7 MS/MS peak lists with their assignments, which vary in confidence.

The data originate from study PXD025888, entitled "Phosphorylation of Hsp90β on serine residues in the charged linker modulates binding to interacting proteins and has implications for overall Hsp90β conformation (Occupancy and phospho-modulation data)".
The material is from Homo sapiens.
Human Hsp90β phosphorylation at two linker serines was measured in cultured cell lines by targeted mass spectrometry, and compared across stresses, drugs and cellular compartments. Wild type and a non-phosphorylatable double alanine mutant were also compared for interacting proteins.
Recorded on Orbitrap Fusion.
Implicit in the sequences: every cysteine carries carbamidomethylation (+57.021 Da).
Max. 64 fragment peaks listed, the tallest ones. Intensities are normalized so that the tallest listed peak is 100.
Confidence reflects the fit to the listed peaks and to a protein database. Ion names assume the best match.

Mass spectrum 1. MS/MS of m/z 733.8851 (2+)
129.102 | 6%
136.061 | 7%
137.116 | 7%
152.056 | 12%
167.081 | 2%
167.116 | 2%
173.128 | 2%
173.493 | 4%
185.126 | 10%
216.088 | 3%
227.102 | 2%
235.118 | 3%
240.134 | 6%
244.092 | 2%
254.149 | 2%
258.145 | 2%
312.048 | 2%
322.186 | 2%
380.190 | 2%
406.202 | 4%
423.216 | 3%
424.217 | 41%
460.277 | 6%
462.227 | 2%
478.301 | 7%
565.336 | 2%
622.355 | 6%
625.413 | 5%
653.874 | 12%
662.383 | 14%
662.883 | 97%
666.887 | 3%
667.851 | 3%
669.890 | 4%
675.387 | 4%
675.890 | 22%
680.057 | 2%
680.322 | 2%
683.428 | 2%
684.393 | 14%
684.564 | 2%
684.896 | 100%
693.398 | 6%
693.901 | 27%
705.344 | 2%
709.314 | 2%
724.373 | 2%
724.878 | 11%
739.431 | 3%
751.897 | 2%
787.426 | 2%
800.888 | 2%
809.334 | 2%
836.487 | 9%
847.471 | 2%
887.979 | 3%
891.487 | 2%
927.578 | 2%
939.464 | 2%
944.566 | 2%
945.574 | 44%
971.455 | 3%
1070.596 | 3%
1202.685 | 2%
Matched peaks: 185.126 (y1) | 478.301 (y4) | 565.336 (y5) | 622.355 (y6) | 945.574 (y9) | 254.149 (b2) | 423.216 (b7 2+) | 167.116 (y1-H2O) | 927.578 (y9-H2O) | 1202.685 (y12-H3PO4) | 424.217 (b4-H3PO4) | 891.487 (b9-H3PO4) | 971.455 (b9-H2O) | 684.896 (precursor-H3PO4 2+) | 724.878 (precursor-H2O 2+) | 240.134 (internal-IGS-H2O) | 258.145 (internal-IGS)
Peptide: R(+10)STS(ph)PIIGSPPVR(+10)
Reliability: near certain, 98%
Modifications: a heavy SILAC label on R1, phosphorylation on S4 and a heavy SILAC label on R13
Calculated mass: 1465.7557 Da
Cleavages seen: 6 of 12

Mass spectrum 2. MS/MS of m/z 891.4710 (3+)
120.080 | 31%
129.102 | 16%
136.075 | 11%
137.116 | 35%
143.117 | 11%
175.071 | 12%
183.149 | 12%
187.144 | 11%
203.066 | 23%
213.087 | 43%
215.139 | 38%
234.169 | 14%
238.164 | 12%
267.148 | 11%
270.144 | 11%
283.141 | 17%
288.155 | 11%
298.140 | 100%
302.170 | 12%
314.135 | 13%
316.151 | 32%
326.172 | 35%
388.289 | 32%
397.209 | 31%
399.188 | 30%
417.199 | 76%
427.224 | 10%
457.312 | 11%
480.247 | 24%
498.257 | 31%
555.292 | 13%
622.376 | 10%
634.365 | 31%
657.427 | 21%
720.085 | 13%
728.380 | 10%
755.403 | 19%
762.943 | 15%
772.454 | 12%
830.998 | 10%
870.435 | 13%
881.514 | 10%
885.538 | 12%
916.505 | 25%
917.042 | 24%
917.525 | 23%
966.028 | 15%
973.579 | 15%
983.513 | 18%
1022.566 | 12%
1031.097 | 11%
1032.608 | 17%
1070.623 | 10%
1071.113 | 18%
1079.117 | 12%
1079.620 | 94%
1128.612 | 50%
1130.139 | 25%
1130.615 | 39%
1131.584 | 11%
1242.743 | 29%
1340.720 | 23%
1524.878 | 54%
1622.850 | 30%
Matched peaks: 388.289 (y3) | 555.292 (y4) | 755.403 (y6) | 870.435 (y7) | 983.513 (y8) | 1340.720 (y11) | 1622.850 (y14) | 966.028 (y17 2+) | 1022.566 (y18 2+) | 1128.612 (y20 2+) | 203.066 (b2) | 316.151 (b3) | 417.199 (b4) | 137.116 (y1-H2O) | 457.312 (y4-H3PO4) | 326.172 (y5-NH3 2+) | 657.427 (y6-H3PO4) | 772.454 (y7-H3PO4) | 885.538 (y8-H3PO4) | 1032.608 (y9-H3PO4) | 1242.743 (y11-H3PO4) | 1524.878 (y14-H3PO4) | 762.943 (y14-H3PO4 2+) | 830.998 (y15-H3PO4 2+) | 881.514 (y16-H3PO4 2+) | 917.042 (y17-H3PO4 2+) | 973.579 (y18-H3PO4 2+) | 1031.097 (y19-H3PO4 2+) | 1079.620 (y20-H3PO4 2+) | 1130.139 (y21-H3PO4 2+) | 298.140 (b3-H2O) | 399.188 (b4-H2O) | 175.071 (a2) | 288.155 (a3) | 187.144 (internal-IT-CO) | 213.087 (internal-PD) | 215.139 (internal-IT) | 234.169 (internal-K(+8)P) | 238.164 (internal-TK(+8)) | 283.141 (internal-PGQ) | 302.170 (internal-SIT) | 314.135 (internal-TPD) | 397.209 (internal-PDIA) | 427.224 (internal-ITPD) | 498.257 (internal-PDIAT) | 634.365 (internal-PDIATK(+8)) | 120.080 (imm(F))
Peptide: DSITPDIATK(+8)PGQPLFLDSIS(ph)PK(+8)K(+8)
Reliability: near certain, 98%
Modifications: a heavy SILAC label on K10, phosphorylation on S21, a heavy SILAC label on K23 and a heavy SILAC label on K24
Calculated mass: 2671.3936 Da
Cleavages seen: 12 of 23

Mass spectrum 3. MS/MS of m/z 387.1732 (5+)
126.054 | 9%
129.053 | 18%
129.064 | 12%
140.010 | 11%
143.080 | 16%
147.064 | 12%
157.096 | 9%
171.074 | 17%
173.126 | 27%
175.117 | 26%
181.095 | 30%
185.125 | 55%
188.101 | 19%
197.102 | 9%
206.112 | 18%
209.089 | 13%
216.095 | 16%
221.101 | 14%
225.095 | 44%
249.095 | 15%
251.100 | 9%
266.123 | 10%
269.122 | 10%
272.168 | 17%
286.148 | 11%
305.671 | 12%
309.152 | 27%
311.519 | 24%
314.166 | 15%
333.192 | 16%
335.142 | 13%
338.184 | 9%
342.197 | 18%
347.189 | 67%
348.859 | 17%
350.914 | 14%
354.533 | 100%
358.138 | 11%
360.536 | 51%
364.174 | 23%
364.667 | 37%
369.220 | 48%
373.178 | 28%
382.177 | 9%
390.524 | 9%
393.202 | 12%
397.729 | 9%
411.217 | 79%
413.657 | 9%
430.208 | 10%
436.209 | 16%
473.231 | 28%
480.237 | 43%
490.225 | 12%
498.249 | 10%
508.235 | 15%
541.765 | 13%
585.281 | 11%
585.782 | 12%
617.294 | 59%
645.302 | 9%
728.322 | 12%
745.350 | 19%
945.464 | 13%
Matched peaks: 185.125 (y1) | 314.166 (y2) | 411.217 (y3) | 206.112 (y3 2+) | 358.138 (y5 2+) | 216.095 (b2) | 393.202 (y3-H2O) | 480.237 (y4-H3PO4) | 617.294 (y5-H3PO4) | 309.152 (y5-H3PO4 2+) | 745.350 (y6-H3PO4) | 373.178 (y6-H3PO4 2+) | 413.657 (y6-NH3 2+) | 945.464 (y8-H3PO4) | 541.765 (y9-H3PO4 2+) | 585.281 (y10-H3PO4 2+) | 188.101 (a2) | 338.184 (internal-HSI) | 585.782 (y10-H3PO4 2+ M+1)
Peptide: NTPSQHSHSIQHS(ph)PER(+10)
Reliability: near certain, 99%
Modifications: phosphorylation on S13 and a heavy SILAC label on R16
Calculated mass: 1930.8311 Da
Cleavages seen: 5 of 15

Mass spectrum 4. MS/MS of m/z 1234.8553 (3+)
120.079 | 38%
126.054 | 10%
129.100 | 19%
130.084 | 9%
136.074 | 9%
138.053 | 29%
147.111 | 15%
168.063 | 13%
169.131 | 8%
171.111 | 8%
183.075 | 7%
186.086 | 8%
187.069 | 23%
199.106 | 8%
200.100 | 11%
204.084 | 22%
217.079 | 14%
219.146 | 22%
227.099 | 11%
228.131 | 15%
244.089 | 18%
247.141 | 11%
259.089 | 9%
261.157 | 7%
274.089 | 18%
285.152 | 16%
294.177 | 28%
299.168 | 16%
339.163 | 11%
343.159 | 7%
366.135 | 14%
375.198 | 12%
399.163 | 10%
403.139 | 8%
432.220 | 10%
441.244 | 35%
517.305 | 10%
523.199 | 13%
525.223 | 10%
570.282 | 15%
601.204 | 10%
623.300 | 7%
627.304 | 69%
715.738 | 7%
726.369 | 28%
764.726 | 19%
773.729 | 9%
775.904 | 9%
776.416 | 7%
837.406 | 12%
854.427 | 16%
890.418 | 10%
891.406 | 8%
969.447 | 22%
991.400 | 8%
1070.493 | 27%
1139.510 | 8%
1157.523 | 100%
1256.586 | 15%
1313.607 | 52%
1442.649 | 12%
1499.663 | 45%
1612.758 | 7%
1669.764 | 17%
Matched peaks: 147.111 (y1) | 294.177 (y2) | 441.244 (y3) | 570.282 (y4) | 627.304 (y5) | 726.369 (y6) | 854.427 (y7) | 969.447 (y8) | 1070.493 (y9) | 1157.523 (y10) | 1256.586 (y11) | 1313.607 (y12) | 1442.649 (y13) | 1499.663 (y14) | 1612.758 (y15) | 1669.764 (y16) | 217.079 (b2) | 403.139 (b4) | 129.100 (y1-H2O) | 130.084 (y1-NH3) | 837.406 (y7-NH3) | 1139.510 (y10-H2O) | 890.418 (y17-H2O 2+) | 601.204 (b6-H3PO4) | 171.111 (internal-GL) | 186.086 (internal-QG) | 187.069 (internal-DA) | 219.146 (internal-FV-CO) | 228.131 (internal-VQ) | 244.089 (internal-DQ) | 247.141 (internal-FV) | 261.157 (internal-IF) | 285.152 (internal-VQG) | 299.168 (internal-QGL) | 343.159 (internal-DQV) | 375.198 (internal-FVQ) | 432.220 (internal-FVQG) | 120.079 (imm(F))
Peptide: TDADS(ph)ESDNSDNNTIFVQGLGEGVSTDQVGEFFK
Reliability: toss-up, 40%
Close rivals: TDADSES(ph)DNSDNNTIFVQGLGEGVSTDQVGEFFK - long shot, 25%; TDADSESDNS(ph)DNNTIFVQGLGEGVSTDQVGEFFK - long shot, 25%; TDADSESDNSDNNT(ph)IFVQGLGEGVSTDQVGEFFK - long shot, 5%
The doubt is over which residue is modified.

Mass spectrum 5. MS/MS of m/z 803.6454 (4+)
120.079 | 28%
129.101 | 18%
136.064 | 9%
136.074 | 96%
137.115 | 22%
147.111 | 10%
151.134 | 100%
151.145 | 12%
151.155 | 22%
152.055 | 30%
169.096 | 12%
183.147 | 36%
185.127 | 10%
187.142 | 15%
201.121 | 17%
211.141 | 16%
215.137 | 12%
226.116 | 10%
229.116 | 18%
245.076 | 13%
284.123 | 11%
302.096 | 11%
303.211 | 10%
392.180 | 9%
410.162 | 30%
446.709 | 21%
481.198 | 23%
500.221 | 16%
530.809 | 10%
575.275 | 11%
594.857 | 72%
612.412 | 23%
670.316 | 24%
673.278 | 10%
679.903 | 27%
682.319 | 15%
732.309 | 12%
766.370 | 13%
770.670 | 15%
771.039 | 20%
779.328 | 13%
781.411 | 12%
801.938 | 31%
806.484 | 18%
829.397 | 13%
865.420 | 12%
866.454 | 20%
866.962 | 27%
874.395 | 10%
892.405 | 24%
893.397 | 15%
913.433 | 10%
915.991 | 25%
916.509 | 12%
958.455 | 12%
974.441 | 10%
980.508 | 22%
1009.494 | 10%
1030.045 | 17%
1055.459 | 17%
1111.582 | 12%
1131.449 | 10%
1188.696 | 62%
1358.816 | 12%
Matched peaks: 147.111 (y1) | 303.211 (y2) | 612.412 (y5) | 806.484 (y7) | 1188.696 (y11) | 594.857 (y11 2+) | 1358.816 (y13) | 679.903 (y13 2+) | 801.938 (y15 2+) | 866.454 (y16 2+) | 915.991 (y17 2+) | 980.508 (y18 2+) | 1030.045 (y19 2+) | 1111.582 (y20 2+) | 129.101 (y1-H2O) | 410.162 (b5-H3PO4) | 481.198 (b6-H3PO4) | 779.328 (b9-H3PO4) | 892.405 (b10-H3PO4) | 1055.459 (b11-H3PO4) | 169.096 (internal-AP) | 183.147 (internal-LP-CO) | 187.142 (internal-TL-CO) | 201.121 (internal-VE-CO) | 211.141 (internal-LP) | 215.137 (internal-TL) | 229.116 (internal-VE) | 245.076 (internal-ED) | 284.123 (internal-PGE) | 302.096 (internal-DEG) | 392.180 (internal-YVE) | 575.275 (internal-PSNIY) | 136.074 (imm(Y)) | 866.962 (y16 2+ M+1) | 893.397 (b10-H3PO4 M+1)
Peptide: GS(ph)PGEAPSNIYVEVEDEGLPATLGHPVLRK
Reliability: very likely, 85%
Close rivals: GSPGEAPS(ph)NIYVEVEDEGLPATLGHPVLRK - long shot, 10%
The doubt is over which residue is modified.
Modifications: phosphorylation on S2
Calculated mass: 3210.5598 Da
Cleavages seen: 12 of 29

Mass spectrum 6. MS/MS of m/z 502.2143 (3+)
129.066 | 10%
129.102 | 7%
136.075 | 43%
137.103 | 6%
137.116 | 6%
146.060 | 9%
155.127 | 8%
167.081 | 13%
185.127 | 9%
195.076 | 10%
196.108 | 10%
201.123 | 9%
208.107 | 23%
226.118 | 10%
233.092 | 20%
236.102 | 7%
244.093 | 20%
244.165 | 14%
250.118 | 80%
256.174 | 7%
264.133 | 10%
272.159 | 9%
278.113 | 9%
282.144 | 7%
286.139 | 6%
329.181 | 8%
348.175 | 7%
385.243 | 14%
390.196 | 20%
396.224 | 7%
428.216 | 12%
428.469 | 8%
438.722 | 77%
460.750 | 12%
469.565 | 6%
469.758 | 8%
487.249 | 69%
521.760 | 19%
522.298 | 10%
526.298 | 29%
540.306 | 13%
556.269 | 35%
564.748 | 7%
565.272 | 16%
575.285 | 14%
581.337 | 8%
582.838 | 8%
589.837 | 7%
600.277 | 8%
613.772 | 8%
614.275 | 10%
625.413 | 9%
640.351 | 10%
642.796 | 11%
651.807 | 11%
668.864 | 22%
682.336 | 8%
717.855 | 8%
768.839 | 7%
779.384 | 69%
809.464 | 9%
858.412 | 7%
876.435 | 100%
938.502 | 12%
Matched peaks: 185.127 (y1) | 272.159 (y2) | 385.243 (y3) | 522.298 (y4) | 682.336 (y5) | 779.384 (y6) | 390.196 (y6 2+) | 876.435 (y7) | 438.722 (y7 2+) | 487.249 (y8 2+) | 278.113 (b2) | 521.760 (y9-H3PO4 2+) | 565.272 (y10-H3PO4 2+) | 250.118 (a2) | 201.123 (internal-LS) | 136.075 (imm(Y))
Peptide: NYSS(ph)PPPCHLSR(+10)
Reliability: very likely, 95%
Modifications: phosphorylation on S4 and a heavy SILAC label on R12
Calculated mass: 1503.6205 Da
Cleavages seen: 9 of 11

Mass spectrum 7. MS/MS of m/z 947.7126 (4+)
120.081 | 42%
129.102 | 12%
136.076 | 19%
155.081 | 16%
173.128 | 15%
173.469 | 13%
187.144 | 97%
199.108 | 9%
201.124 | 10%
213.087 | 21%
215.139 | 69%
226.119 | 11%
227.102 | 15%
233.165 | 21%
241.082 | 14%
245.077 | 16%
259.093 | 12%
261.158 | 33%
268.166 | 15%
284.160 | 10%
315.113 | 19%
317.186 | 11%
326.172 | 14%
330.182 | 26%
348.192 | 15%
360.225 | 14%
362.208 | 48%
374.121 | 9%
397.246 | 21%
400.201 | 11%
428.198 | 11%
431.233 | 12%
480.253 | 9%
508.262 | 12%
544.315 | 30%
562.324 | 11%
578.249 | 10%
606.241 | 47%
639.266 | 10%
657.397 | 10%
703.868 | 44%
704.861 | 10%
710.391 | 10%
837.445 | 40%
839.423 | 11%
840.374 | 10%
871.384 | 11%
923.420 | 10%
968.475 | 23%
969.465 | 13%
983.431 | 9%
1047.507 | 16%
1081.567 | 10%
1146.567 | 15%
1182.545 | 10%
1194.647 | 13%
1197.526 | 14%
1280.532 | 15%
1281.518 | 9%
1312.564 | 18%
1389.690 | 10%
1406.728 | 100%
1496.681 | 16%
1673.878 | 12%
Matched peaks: nothing assigned
Peptide: none found